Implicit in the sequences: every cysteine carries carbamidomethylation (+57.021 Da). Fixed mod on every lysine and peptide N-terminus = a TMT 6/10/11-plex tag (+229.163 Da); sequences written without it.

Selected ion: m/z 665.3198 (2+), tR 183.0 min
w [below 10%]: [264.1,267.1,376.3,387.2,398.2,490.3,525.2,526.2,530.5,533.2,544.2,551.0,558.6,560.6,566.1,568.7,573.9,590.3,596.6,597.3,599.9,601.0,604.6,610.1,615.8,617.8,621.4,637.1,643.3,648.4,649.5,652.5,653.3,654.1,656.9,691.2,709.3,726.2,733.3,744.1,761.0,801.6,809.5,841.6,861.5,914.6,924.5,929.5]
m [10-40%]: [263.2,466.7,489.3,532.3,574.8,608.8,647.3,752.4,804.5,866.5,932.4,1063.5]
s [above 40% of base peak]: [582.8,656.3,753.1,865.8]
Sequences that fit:
1. CTLEAGAMTF, confident
Molecular formula: C54[13C]4H93N12[15N]O18S2; Error: -4.3 ppm; Explained intensity: 22%; Backbone bonds with an ion: 6 of 9; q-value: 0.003; Precursor neutral mass: 1328.625 Da
Ion assignments:
656.3: precursor-H2O++
1063.5: b8+
932.4: b7+
804.5: b5+
733.3: b4+
267.1: y2+
597.3: y6+
398.2: y3+
914.6: b7-H2O+
726.2: y7+
861.5: b6+

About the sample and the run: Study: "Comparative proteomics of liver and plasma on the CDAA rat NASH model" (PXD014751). The sample was prepared from Rattus norvegicus. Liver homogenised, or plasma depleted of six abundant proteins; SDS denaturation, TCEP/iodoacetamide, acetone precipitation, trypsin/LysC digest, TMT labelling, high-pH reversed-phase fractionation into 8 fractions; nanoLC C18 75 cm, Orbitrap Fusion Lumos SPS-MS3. Sample conditions: strain: Han Wistar (RjHan:WI); time: 12 weeks on diet; diet: CDAA and CSAA animals mixed in one TMT plex. The proteins underwent trypsin digestion. Instrument and fragmentation method: Orbitrap Fusion Lumos, CID. Fragments were measured at unit resolution, so match them within 0.5 m/z.